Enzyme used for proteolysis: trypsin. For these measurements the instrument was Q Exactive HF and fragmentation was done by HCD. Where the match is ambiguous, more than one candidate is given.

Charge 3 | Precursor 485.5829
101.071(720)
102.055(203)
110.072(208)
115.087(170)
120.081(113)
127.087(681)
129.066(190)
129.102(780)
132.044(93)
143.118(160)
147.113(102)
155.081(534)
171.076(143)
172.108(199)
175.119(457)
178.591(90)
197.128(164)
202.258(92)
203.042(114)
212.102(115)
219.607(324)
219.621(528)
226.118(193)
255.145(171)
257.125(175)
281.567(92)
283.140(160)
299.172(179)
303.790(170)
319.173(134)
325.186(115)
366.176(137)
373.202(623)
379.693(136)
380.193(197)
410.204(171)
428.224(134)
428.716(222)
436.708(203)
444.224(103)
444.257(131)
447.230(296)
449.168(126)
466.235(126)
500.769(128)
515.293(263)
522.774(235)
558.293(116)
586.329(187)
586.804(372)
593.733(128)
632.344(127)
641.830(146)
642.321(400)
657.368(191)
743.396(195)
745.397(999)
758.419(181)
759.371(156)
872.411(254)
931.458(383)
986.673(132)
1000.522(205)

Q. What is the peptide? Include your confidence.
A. GPQGALGEP(ox)GKQGSR
Estimated confidence: 90%
Also possible: none

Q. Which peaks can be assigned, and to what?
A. y1 175.119 | y3 319.173 | y4 447.230 | y6 632.344 | y7 745.397 | y7(2+) 373.202 | y9 931.458 | y9(2+) 466.235 | y10(2+) 522.774 | y11(2+) 558.293 | y12(2+) 586.804 | b2 155.081 | b3 283.140 | y8-H2O(2+) 428.716 | y13-H2O(2+) 641.830 | y13-NH3(2+) 642.321 | a2 127.087 | a3 255.145 | GA internal 129.066 | P(ox)G internal 171.076 | PQ internal 226.118 | QGA internal 257.125 | P(ox)GK internal 299.172 | immonium Q 101.071 | immonium E 102.055

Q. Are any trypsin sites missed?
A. 1 skipped, after K11.

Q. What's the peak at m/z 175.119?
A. The ion y1 accounts for m/z 175.119: the last residue (R), charge 1+.

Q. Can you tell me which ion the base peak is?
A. The identity of the m/z 745.397 peak is y7: the last 7 residues (PGKQGSR), charge 1+.